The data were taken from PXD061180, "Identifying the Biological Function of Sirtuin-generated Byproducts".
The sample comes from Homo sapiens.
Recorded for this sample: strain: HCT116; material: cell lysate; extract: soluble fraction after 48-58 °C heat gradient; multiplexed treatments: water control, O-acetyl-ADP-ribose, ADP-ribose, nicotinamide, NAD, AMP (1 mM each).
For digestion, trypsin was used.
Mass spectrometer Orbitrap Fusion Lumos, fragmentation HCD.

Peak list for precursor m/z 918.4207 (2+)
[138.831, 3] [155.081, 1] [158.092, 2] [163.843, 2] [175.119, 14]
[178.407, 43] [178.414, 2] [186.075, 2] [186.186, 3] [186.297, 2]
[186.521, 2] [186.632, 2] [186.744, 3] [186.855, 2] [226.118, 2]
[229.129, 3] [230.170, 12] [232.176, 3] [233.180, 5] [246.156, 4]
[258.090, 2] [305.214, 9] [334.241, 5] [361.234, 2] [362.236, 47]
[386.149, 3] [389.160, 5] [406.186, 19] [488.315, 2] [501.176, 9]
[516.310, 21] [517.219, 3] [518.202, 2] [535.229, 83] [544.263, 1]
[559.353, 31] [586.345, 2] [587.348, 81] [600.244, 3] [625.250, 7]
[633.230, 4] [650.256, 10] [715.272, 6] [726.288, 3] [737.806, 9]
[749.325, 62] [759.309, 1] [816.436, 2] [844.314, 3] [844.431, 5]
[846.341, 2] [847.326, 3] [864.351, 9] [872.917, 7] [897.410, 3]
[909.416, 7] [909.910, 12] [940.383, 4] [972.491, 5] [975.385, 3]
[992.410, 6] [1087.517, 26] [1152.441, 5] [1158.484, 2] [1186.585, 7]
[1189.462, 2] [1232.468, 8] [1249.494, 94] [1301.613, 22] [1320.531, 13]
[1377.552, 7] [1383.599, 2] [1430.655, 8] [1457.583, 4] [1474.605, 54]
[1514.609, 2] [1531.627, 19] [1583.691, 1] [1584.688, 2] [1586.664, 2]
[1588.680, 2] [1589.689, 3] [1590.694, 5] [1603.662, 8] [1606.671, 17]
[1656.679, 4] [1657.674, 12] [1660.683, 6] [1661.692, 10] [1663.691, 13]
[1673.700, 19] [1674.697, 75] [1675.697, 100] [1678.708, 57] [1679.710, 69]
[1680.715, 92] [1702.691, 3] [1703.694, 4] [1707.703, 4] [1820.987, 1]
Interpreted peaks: [(175.119, "y1 +R"), (246.156, "y2 +A"), (406.186, "y3 +C[Carbamidomethyl]"), (535.229, "y4 +E"), (650.256, "y5 +D"), (749.325, "y6 +V"), (864.351, "y7 +D"), (992.410, "y8 +Q"), (1152.441, "y9 +C[Carbamidomethyl]"), (1249.494, "y10 +P"), (625.250, "y10^2+"), (1320.531, "y11 +A"), (1377.552, "y12 +G"), (1474.605, "y13 +P"), (737.806, "y13^2+"), (362.236, "b1 +[TMTpro]-G"), (516.310, "b3 +PG"), (587.348, "b4 +A"), (844.431, "b6 +PC[Carbamidomethyl]"), (972.491, "b7 +Q"), (1087.517, "b8 +D"), (1186.585, "b9 +V"), (1301.613, "b10 +D"), (1430.655, "b11 +E"), (1590.694, "b12 +C[Carbamidomethyl]"), (158.092, "y1-NH3"), (229.129, "y2-NH3"), (389.160, "y3-NH3"), (517.219, "y4-H2O"), (518.202, "y4-NH3"), (633.230, "y5-NH3"), (846.341, "y7-H2O"), (847.326, "y7-NH3"), (975.385, "y8-NH3"), (1232.468, "y10-NH3"), (1457.583, "y13-NH3"), (334.241, "a1"), (488.315, "a3"), (559.353, "a4"), (816.436, "a6"), (909.416, "precursor-H2O^2+"), (909.910, "precursor-NH3^2+"), (155.081, "internal PG"), (226.118, "internal PGA"), (258.090, "internal PC[Carbamidomethyl]"), (386.149, "internal PC[Carbamidomethyl]Q"), (501.176, "internal PC[Carbamidomethyl]QD"), (600.244, "internal PC[Carbamidomethyl]QDV"), (715.272, "internal PC[Carbamidomethyl]QDVD"), (305.214, "cleaved tag")]
Sequences that fit: {"[TMTpro]-GPGAPC[Carbamidomethyl]QDVDEC[Carbamidomethyl]AR": "high, 99%"}
Chemical formula: C67[13C]7H119N21[15N]2O27S2
Precursor mass error: +0.3 ppm
Matched intensity: 54%
Backbone bonds with an ion: 13 of 13
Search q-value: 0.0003
From protein: Latent-transforming growth factor beta-binding protein 4 (LTBP4, Q8N2S1)
Residues: 745-758
Precursor neutral mass: 1834.827 Da